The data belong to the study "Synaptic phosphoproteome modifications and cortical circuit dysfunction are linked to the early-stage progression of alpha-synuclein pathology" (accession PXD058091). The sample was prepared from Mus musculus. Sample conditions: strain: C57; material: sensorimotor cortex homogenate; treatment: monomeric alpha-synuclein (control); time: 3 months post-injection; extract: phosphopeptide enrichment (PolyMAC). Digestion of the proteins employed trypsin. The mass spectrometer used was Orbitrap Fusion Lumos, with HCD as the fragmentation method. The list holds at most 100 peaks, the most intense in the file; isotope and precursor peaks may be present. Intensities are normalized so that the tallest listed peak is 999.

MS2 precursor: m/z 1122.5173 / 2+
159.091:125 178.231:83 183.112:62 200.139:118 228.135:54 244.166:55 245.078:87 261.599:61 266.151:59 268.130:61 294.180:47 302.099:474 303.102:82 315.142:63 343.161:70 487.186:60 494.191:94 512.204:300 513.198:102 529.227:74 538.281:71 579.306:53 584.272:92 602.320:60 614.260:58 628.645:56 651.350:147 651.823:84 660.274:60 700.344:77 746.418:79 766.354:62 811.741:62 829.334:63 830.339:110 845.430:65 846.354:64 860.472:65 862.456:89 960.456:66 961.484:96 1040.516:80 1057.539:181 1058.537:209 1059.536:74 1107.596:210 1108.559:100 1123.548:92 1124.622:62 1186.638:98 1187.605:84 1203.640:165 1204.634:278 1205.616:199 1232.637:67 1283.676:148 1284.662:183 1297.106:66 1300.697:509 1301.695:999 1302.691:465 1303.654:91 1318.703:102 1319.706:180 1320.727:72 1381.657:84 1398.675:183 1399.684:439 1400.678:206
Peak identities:
mz,ion
244.166,y2
766.354,y6
1398.675,y12
228.135,b2
343.161,b3
529.227,b5
660.274,b6
846.354,b7
1203.640,y11-H3PO4
602.320,y11-H3PO4²⁺
1300.697,y12-H3PO4
1381.657,y12-NH3
512.204,b5-NH3
829.334,b7-NH3
200.139,a2
302.099,internal DEG
159.091,imm(W)
303.102,internal DEG 13C
Proposed sequence: QVDEGMWPPPNNLLNQS[Phospho]PK (prob. 90%)
Mods: phosphorylation on S17
Elemental formula: C95H147N26O33PS
Precursor error: +5.3 ppm
Intensity explained: 28%
Bonds covered: 7 of 18
Organism: Mus musculus
Order not shown by the fragments: Q1-V2, E4-G5, P8-L13, L14-S17, P18-K19